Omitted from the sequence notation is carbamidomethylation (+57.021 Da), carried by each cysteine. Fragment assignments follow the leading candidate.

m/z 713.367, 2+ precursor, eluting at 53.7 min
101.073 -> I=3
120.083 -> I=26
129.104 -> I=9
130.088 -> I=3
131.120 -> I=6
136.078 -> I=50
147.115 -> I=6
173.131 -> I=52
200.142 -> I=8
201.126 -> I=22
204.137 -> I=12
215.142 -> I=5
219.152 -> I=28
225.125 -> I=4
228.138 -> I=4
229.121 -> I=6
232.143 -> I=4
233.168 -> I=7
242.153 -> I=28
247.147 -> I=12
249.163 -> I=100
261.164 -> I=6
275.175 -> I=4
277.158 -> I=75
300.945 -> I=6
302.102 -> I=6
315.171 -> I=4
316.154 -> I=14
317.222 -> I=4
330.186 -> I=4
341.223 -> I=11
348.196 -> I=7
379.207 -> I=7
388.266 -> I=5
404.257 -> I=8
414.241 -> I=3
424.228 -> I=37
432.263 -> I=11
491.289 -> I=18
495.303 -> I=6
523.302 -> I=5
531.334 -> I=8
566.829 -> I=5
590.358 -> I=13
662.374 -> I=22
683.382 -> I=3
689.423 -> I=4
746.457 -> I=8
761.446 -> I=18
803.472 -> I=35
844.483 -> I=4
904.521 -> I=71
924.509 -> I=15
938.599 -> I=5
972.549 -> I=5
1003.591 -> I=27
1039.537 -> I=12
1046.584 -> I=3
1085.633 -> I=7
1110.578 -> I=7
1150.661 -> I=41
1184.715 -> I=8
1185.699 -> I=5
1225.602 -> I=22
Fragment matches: 173.131 (a2), 136.078 (imm(Y)), 662.374 (y6), 1225.602 (y11), 201.126 (b2), 761.446 (y7), 924.509 (y8), 316.154 (b3), 1039.537 (y9), 432.263 (y4), 531.334 (y5), 1110.578 (y10), 302.102 (internal-DAD), 232.143 (y2)
Assignment: SIDADYVMVTVGR, 99%
Modified residues: none
Chemical formula: C61H100N16O21S
Bond coverage: 9 of 12
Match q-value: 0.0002
Order taken from the database: S1-I2, T10-V11, G12-R13
Likely interfering peptide: YIFVTGGVVSSLGK, charge 2, m/z 713.91; its peaks: 147.115 (y1), 204.137 (y2), 277.158 (b2), 317.222 (y3), 404.257 (y4), 424.228 (b3), 491.289 (y5), 523.302 (b4), 590.358 (y6), 803.472 (y9), 904.521 (y10), 1003.591 (y11), 1150.661 (y12)

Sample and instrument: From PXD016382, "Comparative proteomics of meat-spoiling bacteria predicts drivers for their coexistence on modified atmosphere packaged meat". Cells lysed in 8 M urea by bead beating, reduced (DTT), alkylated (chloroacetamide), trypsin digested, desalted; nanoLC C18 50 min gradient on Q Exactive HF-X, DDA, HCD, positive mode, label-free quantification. Sample details: material: bacterial cells; medium: meat simulation medium; time: exponential growth phase. The digesting enzyme was trypsin. Spectra from Q Exactive HF-X, fragmentation method HCD.